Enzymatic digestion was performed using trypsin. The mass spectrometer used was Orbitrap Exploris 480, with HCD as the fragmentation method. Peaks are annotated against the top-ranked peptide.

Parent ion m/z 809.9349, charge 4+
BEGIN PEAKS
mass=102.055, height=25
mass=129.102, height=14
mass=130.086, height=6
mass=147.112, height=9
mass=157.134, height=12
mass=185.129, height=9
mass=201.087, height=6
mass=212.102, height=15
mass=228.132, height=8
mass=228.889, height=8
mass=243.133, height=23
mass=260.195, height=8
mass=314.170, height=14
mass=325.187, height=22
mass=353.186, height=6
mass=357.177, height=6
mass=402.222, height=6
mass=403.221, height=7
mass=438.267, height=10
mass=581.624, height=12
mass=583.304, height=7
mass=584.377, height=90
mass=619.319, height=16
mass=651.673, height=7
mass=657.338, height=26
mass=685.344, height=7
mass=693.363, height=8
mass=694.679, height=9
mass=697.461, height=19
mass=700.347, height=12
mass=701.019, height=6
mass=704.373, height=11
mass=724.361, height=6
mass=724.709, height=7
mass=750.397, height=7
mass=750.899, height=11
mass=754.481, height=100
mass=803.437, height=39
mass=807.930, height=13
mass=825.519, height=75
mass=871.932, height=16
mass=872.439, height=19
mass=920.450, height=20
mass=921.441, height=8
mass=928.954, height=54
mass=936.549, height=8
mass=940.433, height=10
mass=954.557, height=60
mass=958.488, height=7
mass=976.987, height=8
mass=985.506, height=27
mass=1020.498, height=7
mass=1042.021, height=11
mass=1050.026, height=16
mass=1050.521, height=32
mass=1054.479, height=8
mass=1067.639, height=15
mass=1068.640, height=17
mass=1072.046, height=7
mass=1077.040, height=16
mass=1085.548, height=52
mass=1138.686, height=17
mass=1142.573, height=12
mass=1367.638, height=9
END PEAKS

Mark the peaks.
147.11 y1 | 260.20 y2 | 584.38 y5 | 697.46 y6 | 754.48 y7 | 825.52 y8 | 954.56 y9 | 1067.64 y10 | 1138.69 y11 | 185.13 b2 | 704.37 b7 | 803.44 b8 | 402.22 b8^2+ | 693.36 b13^2+ | 750.40 b14^2+ | 871.93 b16^2+ | 581.62 b16^3+ | 928.95 b17^2+ | 985.51 b18^2+ | 657.34 b18^3+ | 1050.03 b19^2+ | 700.35 b19^3+ | 1085.55 b20^2+ | 129.10 y1-H2O | 130.09 y1-NH3 | 936.55 y9-H2O | 920.45 b17-NH3^2+ | 976.99 b18-NH3^2+ | 1077.04 b20-NH3^2+ | 157.13 a2 | 201.09 int(EA) | 212.10 int(PN) | 228.13 int(LN) | 243.13 int(EL) | 314.17 int(LEA) | 325.19 int(LPN) | 357.18 int(ELN) | 583.30 int(PKDEL) | 102.06 imm E | 750.90 b14^2+ isotope | 872.44 b16^2+ isotope | 1050.52 b19^2+ isotope | 1068.64 y10 isotope

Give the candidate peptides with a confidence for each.
ALKYNGGVPKDELNNENLEALEAGLPNLLK
Probability: 99%
Not ruled out: none